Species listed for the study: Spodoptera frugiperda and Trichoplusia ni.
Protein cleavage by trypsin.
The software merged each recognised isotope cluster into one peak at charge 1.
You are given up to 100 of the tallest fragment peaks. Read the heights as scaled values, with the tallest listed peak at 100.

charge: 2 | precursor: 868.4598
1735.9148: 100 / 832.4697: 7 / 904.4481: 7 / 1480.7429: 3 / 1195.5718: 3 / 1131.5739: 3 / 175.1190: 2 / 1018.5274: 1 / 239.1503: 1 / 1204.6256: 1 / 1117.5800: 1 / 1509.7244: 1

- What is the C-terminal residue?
  Arginine, i.e. R.

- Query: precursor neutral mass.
  1734.905 Da, where the mass equals 2 times (m/z − 1.00728).

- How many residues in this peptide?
  The peptide has 15 residues.

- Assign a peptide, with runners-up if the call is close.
  VREFSVADVQPYAVR
Match confidence: 99%
Could also be: none found

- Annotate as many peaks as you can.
  y1 at 175.12 | b2-NH3 at 239.15 | y7 at 832.47 | b8 at 904.45 | y9 at 1018.53 | y10 at 1117.58 | b10 at 1131.57 | y11 at 1204.63 | y13 at 1480.74 | p at 1735.91

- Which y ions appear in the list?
  y1, y7, y9, y10, y11 and y13.